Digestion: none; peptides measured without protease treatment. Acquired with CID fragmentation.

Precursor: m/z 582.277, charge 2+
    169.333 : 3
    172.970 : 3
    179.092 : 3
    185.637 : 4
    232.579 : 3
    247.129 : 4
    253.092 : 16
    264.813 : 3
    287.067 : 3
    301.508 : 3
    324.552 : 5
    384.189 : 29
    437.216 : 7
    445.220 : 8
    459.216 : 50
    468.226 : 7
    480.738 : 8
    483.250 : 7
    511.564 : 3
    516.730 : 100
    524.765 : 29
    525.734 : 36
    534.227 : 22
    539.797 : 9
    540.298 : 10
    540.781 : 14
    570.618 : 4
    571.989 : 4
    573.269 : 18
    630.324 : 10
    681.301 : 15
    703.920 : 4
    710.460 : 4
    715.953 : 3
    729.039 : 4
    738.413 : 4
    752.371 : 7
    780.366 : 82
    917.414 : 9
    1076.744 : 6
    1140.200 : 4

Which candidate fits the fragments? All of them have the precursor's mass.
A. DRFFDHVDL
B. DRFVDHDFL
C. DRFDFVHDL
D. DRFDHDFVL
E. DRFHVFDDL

Option C: DRFDFVHDL.

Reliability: near certain
Assignments: 516.730 = b8++; 780.366 = b6; 459.216 = b7++; 524.765 = y8++; 384.189 = y3; 534.227 = b4; 573.269 = precursor-H2O++; 253.092 = internal HD; 681.301 = b5; 630.324 = y5; 917.414 = b7; 483.250 = y4; 752.371 = a6; 247.129 = y2